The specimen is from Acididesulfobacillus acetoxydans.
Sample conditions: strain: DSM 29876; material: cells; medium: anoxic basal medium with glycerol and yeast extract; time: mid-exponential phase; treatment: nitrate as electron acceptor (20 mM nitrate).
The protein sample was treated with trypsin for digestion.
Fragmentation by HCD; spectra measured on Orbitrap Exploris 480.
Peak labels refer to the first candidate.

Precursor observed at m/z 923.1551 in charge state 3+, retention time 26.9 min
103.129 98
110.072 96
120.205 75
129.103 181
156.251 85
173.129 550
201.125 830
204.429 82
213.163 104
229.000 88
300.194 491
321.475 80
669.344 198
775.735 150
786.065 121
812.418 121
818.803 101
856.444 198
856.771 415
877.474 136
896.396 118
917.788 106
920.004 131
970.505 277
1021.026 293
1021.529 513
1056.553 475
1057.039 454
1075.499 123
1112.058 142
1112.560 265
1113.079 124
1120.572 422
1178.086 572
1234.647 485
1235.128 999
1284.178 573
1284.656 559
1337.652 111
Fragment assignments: y6 812.42, y12 1337.65, y12++ 669.34, y15++ 877.47, y17++ 970.51, y18++ 1021.03, y19++ 1056.55, y20++ 1120.57, y21++ 1178.09, y22++ 1234.65, y23++ 1284.18, y23+++ 856.44, b2 201.13, b3 300.19, y1-H2O 129.10, y20-NH3++ 1112.06, a2 173.13, VL internal 213.16, imm H 110.07, y23+++ iso1 856.77, y18++ iso1 1021.53, y20-NH3++ iso1 1112.56
Candidate peptides:
* TVVLDQATGEFRIPNGSIGHRWEGK, probability 0.90
Modifications: none; Chemical formula: C122H191N37O37; Monoisotopic mass: 2766.4202 Da; Protein: nitrate reductase (quinone) (DEACI_1355, A0A8S0WF62); Observed mass: 2766.443 Da